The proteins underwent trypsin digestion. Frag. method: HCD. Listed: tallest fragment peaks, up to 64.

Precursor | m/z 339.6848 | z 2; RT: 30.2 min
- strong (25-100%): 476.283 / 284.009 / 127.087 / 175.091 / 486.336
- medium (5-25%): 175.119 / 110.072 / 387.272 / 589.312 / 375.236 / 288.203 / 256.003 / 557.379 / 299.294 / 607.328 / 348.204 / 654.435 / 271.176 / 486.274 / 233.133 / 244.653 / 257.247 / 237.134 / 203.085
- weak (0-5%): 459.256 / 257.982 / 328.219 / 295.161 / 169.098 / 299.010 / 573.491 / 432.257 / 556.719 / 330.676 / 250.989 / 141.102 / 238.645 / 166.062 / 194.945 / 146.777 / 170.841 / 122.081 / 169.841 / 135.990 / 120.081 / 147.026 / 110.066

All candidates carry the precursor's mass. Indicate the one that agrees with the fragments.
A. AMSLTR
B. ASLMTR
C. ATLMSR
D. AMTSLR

Answer: D
The matched b and y ions number 5 for A, 2 for B, 2 for C and 7 for D.

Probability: 99%
Labelled peaks:
175.119  y1
288.203  y2
375.236  y3
476.283  y4
238.645  y4^2
607.328  y5
203.085  b2
271.176  y2-NH3
459.256  y4-NH3
589.312  y5-H2O
295.161  y5-H2O^2
175.091  a2
330.676  precursor-H2O^2